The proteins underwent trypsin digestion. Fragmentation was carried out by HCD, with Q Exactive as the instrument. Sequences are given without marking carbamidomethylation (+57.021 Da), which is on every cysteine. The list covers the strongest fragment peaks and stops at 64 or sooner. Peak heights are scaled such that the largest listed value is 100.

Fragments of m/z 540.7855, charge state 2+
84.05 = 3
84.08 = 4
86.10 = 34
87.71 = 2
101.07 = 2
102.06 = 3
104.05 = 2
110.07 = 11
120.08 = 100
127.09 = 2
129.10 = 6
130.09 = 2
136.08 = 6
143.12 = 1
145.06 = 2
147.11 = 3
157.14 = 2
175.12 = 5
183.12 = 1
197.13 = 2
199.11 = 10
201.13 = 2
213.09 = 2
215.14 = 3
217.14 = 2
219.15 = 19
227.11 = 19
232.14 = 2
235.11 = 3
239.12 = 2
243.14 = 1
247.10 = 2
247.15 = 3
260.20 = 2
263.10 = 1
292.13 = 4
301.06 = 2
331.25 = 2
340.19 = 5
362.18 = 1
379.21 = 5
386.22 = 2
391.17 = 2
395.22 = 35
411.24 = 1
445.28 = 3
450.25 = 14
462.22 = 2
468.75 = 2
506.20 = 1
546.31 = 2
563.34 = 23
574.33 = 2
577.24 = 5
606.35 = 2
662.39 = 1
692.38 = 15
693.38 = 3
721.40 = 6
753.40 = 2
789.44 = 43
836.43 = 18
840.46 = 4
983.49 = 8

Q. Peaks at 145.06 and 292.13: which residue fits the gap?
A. Subtraction gives 147.07, which matches the residue mass of phenylalanine (F) (147.07).

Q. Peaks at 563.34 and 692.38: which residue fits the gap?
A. Gap: 129.04 | Match: glutamate (E) | Residue mass: 129.04

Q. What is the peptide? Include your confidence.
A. SGFPEIAFGR [confident]

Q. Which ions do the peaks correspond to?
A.
- imm E-H2O, 84.05
- imm L/I, 86.10
- imm E, 102.06
- imm F, 120.08
- b2, 145.06
- y1, 175.12
- internal PE-CO, 199.11
- internal PE, 227.11
- y2, 232.14
- b3, 292.13
- internal PEI, 340.19
- y3, 379.21
- y7-H2O++, 386.22
- y7++, 395.22
- y4, 450.25
- y8++, 468.75
- y5-NH3, 546.31
- y5, 563.34
- y6, 692.38
- y7, 789.44

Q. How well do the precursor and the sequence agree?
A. Calculation gives m/z 540.7773, hence an error of +15.2 ppm.

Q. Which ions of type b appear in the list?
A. b2 and b3.